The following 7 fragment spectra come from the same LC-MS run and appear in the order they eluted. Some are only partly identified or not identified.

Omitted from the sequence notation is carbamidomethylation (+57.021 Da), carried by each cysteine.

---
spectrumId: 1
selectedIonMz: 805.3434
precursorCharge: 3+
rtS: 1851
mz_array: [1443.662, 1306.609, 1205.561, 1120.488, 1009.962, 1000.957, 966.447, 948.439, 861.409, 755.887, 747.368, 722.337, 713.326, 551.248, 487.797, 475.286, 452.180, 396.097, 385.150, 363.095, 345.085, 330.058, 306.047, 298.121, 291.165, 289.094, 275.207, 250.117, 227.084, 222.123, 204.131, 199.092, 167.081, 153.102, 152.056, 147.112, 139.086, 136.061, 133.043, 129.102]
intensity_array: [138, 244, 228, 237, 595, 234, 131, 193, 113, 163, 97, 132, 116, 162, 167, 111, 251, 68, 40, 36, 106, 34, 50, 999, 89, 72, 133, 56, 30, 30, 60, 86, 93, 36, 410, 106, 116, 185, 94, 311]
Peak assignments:
y(1) +K: 147.112
y(2) +K: 275.207
y(4) +AE: 475.286
y(11): 1205.561
y(12) +T: 1306.609
y(13) +H: 1443.662
y(13)^2: 722.337
y(18)^2: 966.447
y(19)^2 +S: 1009.962
b(3) +S[+79.9663]PM: 396.097
y(1)-H2O: 129.102
y(13)-H2O^2: 713.326
y(19)-H2O^2: 1000.957
b(2)-H3PO4: 167.081
b(3)-H3PO4: 298.121
b(4)-H3PO4: 385.150
Best match: S[+79.9663]PMSTNSSVHTGSDVEQDAEKK
Confidence: strong, 90%
Bonds covered: 8 of 21

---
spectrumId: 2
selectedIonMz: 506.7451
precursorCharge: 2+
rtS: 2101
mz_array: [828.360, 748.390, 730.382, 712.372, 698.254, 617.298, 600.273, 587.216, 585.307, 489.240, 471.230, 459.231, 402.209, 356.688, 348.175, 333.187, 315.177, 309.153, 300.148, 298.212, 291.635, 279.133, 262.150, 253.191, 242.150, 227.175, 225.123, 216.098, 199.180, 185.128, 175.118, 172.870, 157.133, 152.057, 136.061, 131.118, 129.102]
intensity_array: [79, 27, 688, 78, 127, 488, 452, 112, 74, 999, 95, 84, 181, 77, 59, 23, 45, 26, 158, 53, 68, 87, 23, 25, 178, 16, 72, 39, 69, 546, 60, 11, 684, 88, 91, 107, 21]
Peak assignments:
y(1) +R: 175.118
y(2) +S: 262.150
y(3) +A: 333.187
y(5) +SS[+79.9663]: 587.216
y(7) +LQ: 828.360
y(8)^2 +L: 471.230
b(2) +AL: 185.128
b(3) +L: 298.212
y(3)-H2O: 315.177
y(4)-H3PO4: 402.209
y(5)-H3PO4: 489.240
y(6)-H3PO4: 617.298
y(6)-NH3: 698.254
y(6)-H3PO4^2: 309.153
y(7)-H3PO4: 730.382
a(2): 157.133
int(LL-CO): 199.180
int(QS): 216.098
int(LL): 227.175
int(LQ): 242.150
Best match: ALLQSS[+79.9663]ASR
Confidence: strong, 85%
Lower-ranked matches: ALLQS[+79.9663]SASR (very weak, 10%)
The fragments leave the site open.
Bonds covered: 7 of 8

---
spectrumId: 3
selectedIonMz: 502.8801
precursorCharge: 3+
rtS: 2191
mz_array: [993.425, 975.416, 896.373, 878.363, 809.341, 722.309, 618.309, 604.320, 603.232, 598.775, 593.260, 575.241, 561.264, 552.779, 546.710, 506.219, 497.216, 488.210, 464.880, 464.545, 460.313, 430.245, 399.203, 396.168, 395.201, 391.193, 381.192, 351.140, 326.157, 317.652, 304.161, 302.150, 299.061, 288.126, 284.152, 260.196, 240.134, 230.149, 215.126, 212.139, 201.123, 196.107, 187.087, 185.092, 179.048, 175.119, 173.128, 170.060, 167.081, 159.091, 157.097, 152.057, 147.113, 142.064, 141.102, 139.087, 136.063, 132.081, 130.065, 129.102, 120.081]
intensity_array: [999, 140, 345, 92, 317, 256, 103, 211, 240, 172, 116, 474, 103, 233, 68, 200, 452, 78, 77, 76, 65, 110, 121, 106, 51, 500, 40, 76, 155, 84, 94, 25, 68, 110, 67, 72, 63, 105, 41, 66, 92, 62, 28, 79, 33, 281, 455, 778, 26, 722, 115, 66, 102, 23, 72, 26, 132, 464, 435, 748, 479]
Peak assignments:
y(1) +R: 175.119
y(2) +E: 304.161
y(3) +S: 391.193
y(4) +D: 506.219
y(4)-H2O: 488.210
y(5)-H3PO4: 575.241
y(5)-H3PO4^2: 288.126
y(6)-H3PO4: 722.309
y(7)-H3PO4: 809.341
y(8)-H3PO4: 896.373
y(9)-H3PO4: 993.425
y(9)-H3PO4^2: 497.216
y(10)-H3PO4^2: 561.264
b(3)-NH3: 399.203
int(PS-CO): 157.097
int(PS-H2O): 167.081
int(PS): 185.092
int(TK-H2O): 212.139
int(TK): 230.149
F immonium: 120.081
W immonium: 159.091
Best match: WTKPSSFS[+79.9663]DSER
Confidence: very strong, 98%
Bonds covered: 4 of 11

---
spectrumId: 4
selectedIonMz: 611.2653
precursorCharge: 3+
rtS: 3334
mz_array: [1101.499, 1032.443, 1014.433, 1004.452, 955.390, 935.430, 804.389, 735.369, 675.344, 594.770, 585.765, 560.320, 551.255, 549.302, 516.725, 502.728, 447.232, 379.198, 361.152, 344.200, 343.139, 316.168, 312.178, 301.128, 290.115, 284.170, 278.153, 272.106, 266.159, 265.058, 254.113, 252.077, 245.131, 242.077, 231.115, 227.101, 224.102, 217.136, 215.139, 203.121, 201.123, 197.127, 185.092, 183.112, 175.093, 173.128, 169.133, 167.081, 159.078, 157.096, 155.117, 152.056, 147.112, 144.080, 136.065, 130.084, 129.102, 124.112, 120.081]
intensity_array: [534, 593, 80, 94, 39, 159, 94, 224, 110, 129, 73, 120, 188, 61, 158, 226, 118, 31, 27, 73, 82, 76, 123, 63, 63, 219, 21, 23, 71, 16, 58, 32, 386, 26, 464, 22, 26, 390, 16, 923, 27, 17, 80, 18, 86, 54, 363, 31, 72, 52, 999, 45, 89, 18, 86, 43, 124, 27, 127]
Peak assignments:
y(1) +K: 147.112
y(2) +H: 284.170
y(3) +Y: 447.232
y(4) +L: 560.320
y(5) +D: 675.344
y(6) +E: 804.389
y(7) +M: 935.430
b(2) +VM: 231.115
b(3) +L: 344.200
y(1)-H2O: 129.102
y(1)-NH3: 130.084
y(2)-H2O: 266.159
y(8)-H3PO4: 1004.452
y(8)-H3PO4^2: 502.728
y(9)-H3PO4: 1101.499
y(9)-H3PO4^2: 551.255
y(10)-H3PO4^2: 594.770
a(2): 203.121
int(SP-CO): 157.096
int(SP-H2O): 167.081
int(SP): 185.092
int(ML-CO): 217.136
int(ML): 245.131
int(PS[+79.9663]): 265.058
int(MAS-H2O): 272.106
int(MAS): 290.115
int(YH): 301.128
int(LMA): 316.168
Best match: VMLMASPS[+79.9663]MEDLYHK
Confidence: very strong, 99%
Bonds covered: 9 of 14

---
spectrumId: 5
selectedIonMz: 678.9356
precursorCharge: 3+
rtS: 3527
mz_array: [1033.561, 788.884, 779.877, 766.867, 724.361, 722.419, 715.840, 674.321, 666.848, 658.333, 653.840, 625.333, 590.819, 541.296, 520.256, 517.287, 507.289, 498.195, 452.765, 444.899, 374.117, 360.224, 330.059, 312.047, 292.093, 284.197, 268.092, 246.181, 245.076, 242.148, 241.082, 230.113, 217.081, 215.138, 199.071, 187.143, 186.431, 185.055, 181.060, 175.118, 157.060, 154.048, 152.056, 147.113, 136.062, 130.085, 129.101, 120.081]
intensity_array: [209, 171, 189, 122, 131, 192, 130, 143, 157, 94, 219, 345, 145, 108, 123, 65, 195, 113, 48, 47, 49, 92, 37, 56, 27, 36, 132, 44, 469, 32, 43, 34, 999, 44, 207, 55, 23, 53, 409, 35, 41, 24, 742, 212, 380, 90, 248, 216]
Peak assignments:
y(1) +K: 147.113
y(2) +V: 246.181
y(3) +N: 360.224
y(4) +F: 507.289
y(6) +SK: 722.419
b(2) +DE: 245.076
b(3) +E: 374.117
y(1)-H2O: 129.101
y(1)-NH3: 130.085
y(8)-H3PO4^2: 452.765
y(9)-H3PO4: 1033.561
y(9)-H3PO4^2: 517.287
y(10)-H3PO4^2: 590.819
y(11)-H3PO4^2: 674.321
a(2): 217.081
F immonium: 120.081
Best match: DEEDTS[+79.9663]FES[+79.9663]LSKFNVK
Confidence: strong, 90%
Lower-ranked matches: DEEDT[+79.9663]SFES[+79.9663]LSKFNVK (very weak, 10%)
The fragments leave the site open.
Bonds covered: 7 of 15

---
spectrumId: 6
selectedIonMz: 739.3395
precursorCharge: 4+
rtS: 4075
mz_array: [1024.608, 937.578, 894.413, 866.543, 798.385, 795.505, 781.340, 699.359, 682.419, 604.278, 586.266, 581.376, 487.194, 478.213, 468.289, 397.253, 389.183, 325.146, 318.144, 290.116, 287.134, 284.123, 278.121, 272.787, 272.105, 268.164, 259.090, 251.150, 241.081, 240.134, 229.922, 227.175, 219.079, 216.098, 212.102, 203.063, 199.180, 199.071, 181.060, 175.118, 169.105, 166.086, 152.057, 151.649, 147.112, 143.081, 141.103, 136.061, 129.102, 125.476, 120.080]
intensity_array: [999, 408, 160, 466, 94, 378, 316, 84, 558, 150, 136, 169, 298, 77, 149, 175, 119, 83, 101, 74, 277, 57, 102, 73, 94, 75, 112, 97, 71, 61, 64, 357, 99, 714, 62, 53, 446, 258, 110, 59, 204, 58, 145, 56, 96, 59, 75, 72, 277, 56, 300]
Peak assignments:
y(1) +K: 147.112
y(3) +HL: 397.253
y(4) +A: 468.289
y(5) +L: 581.376
y(6) +T: 682.419
y(7) +L: 795.505
y(8) +A: 866.543
y(9) +A: 937.578
y(10) +S: 1024.608
b(2) +SQ: 216.098
b(3) +A: 287.134
b(6) +SMV: 604.278
y(1)-H2O: 129.102
b(2)-NH3: 199.071
b(5)-H2O: 487.194
b(6)-H2O: 586.266
b(7)-H2O: 699.359
int(AA): 143.081
int(SM): 219.079
int(EE-H2O): 241.081
int(HL): 251.150
int(EE): 259.090
int(ASM-H2O): 272.105
int(ASM): 290.116
int(SMV): 318.144
int(ASMV): 389.183
Best match: SQASMVINS[+79.9663]DTDDEEEVSAALTLAHLK
Confidence: weak, 50%
Lower-ranked matches: SQASMVINSDT[+79.9663]DDEEEVSAALTLAHLK (very weak, 25%); SQAS[+79.9663]MVINSDTDDEEEVSAALTLAHLK (very weak, 15%)
The fragments leave the site open.

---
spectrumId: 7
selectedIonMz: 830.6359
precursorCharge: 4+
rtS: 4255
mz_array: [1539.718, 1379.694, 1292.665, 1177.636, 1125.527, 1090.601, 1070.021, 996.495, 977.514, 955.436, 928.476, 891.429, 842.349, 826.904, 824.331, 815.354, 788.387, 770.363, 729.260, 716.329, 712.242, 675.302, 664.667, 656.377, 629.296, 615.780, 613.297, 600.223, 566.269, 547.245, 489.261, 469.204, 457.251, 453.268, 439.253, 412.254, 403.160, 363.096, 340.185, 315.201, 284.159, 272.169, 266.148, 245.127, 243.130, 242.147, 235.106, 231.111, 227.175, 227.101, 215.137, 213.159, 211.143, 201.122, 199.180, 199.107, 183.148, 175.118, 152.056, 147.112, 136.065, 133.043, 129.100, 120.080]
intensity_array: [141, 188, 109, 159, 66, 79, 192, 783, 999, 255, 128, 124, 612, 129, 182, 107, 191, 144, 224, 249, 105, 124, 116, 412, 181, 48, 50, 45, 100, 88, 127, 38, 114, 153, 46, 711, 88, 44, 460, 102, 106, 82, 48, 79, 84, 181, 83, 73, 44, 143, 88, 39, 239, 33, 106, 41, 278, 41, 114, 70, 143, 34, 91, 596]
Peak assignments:
y(1) +K: 147.112
y(3) +PA: 315.201
y(4) +P: 412.254
y(6) +PF: 656.377
y(9) +PSH: 977.514
y(9)^2: 489.261
y(10) +L: 1090.601
y(11) +S: 1177.636
y(12) +D: 1292.665
y(13) +S: 1379.694
y(14) +C: 1539.718
y(14)^2: 770.363
y(15)^2 +L: 826.904
y(16)^2 +E: 891.429
y(18)^2 +PL: 996.495
y(18)^3: 664.667
y(19)^2 +F: 1070.021
y(1)-H2O: 129.100
y(2)-NH3: 201.122
b(6)-H3PO4: 600.223
b(7)-H3PO4: 729.260
b(8)-H3PO4: 842.349
b(9)-H3PO4: 955.436
int(PL-CO): 183.148
int(LL-CO): 199.180
int(PL): 211.143
int(LL): 227.175
int(LQ): 242.147
int(FP): 245.127
int(PPA): 266.148
int(PLE): 340.185
int(CSD): 363.096
int(ELC): 403.160
int(PLEL): 453.268
int(PSHPF): 566.269
int(PLELC): 613.297
F immonium: 120.080
C(cam) immonium: 133.043
Best match: AS[+79.9663]TDNEELLQFPLELCSDSLPSHPFPPAK
Confidence: moderate, 65%
Lower-ranked matches: AST[+79.9663]DNEELLQFPLELCSDSLPSHPFPPAK (very weak, 30%)
The fragments leave the site open.

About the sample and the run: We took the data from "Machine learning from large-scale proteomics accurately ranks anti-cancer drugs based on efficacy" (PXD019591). Taxon: Homo sapiens. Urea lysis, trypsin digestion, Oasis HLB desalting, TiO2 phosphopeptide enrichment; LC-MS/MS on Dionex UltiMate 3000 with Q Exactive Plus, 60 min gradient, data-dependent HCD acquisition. Recorded for this sample: material: cancer cell line. For digestion, trypsin was used. For these measurements the instrument was Q Exactive Plus.